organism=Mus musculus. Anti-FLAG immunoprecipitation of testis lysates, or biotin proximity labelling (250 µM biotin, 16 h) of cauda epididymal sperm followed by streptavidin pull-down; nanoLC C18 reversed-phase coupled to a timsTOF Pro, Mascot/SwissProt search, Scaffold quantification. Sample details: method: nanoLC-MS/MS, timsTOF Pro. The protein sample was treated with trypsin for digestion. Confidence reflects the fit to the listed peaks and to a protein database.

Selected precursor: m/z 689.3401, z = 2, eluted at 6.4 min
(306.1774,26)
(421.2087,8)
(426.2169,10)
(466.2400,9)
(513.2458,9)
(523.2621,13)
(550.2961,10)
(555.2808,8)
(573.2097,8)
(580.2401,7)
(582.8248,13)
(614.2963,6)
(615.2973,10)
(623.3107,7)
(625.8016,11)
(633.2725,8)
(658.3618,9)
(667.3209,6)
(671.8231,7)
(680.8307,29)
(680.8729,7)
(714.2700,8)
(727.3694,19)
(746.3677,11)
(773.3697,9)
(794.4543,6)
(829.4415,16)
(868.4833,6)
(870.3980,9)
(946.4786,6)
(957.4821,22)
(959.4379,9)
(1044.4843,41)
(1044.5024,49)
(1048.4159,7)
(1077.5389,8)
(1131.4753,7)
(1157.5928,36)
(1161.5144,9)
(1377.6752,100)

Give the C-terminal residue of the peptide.
Arginine, i.e. R.

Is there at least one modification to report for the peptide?
Yes. Modification entry: carbamidomethylation on the N-terminus.

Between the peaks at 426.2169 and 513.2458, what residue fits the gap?
Gap: 87.0289 | Match: serine (S) | Residue mass: 87.0320

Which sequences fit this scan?
  [Carbamidomethyl]-YLSETLTSHNR (prob. 85%)

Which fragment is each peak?
ion	m/z
a2	306.1774
b3	421.2087
y3	426.2169
y4	513.2458
y5	614.2963
precursor-17(2+)	680.8307
b6-18	746.3677
y8	957.4821
y9	1044.5024
y10	1157.5928
precursor	1377.6752

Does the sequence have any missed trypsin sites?
There are none.